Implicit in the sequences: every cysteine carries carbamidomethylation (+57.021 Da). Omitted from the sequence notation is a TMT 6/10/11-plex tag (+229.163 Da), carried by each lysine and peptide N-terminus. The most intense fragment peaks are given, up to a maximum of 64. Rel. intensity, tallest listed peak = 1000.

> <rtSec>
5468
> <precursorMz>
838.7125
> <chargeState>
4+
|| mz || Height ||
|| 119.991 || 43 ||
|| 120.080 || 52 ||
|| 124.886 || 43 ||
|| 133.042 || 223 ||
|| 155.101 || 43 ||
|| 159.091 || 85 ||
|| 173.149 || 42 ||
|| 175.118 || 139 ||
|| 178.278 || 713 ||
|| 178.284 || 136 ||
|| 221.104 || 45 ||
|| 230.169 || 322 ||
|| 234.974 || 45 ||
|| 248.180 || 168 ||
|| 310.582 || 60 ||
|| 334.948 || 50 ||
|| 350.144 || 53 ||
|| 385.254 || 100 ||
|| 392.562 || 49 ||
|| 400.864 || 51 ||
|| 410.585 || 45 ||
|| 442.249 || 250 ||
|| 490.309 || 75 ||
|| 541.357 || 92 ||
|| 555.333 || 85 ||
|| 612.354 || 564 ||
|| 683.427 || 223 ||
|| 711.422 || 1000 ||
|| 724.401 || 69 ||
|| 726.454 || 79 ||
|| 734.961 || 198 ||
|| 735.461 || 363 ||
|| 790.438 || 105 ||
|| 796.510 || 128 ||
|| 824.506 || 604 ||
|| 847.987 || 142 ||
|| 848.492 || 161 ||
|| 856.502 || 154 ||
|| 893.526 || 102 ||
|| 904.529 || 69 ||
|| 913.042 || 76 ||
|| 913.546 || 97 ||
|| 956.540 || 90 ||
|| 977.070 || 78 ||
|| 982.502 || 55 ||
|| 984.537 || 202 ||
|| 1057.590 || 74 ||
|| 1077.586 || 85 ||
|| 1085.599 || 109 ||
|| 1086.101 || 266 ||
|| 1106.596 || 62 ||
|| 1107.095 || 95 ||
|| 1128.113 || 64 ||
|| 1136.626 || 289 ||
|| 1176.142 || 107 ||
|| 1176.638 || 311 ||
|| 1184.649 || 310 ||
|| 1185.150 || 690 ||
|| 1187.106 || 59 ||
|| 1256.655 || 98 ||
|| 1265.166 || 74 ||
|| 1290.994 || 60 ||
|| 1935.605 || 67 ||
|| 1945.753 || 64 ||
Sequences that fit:
* PDLGVLCPTGCQLQDTLVKQERPIR (prob. 99%)
Modified residues: only the fixed ones | Theoretical neutral mass: 3350.8208 Da | Cleavages seen: 14 of 24 | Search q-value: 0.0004 | Precursor neutral mass: 3350.821 Da | Termini: one end was not made by the enzyme | Stretches of unproven order: P1-D2, P8-T9, G10-C11, Q14-D15, T16-E21, P23-I24
Assigned peaks: 133.042 -> imm(C(cam)), 175.118 -> y1, 230.169 -> tag ion, 385.254 -> y3, 442.249 -> b2, 490.309 -> y10 3+, 541.357 -> y4, 555.333 -> b3, 612.354 -> b4, 683.427 -> a5, 711.422 -> b5, 734.961 -> y10 2+, 796.510 -> a6, 824.506 -> b6, 847.987 -> y12-NH3 2+, 848.492 -> y12-NH3 2+ isotope, 856.502 -> y12 2+, 904.529 -> y13-NH3 2+, 913.042 -> y13 2+, 913.546 -> y13 2+ isotope, 956.540 -> a7, 977.070 -> y14 2+, 984.537 -> b7, 1085.599 -> y16 2+, 1086.101 -> y16 2+ isotope, 1176.142 -> y18-NH3 2+, 1184.649 -> y18 2+, 1185.150 -> y18 2+ isotope

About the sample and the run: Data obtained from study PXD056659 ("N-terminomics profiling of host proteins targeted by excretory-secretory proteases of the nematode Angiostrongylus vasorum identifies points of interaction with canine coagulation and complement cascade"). Organisms in this study: Canis lupus familiaris and Angiostrongylus vasorum. Sample details: material: plasma (citrate); health: healthy; tmt channels: Angiostrongylus vasorum ESP-treated and PBS control, 5 dogs each; extract: post-polymer N-terminal peptides (TAILS). Peptides were produced with trypsin as the protease. MS/MS on Orbitrap Fusion Lumos, fragmentation by HCD.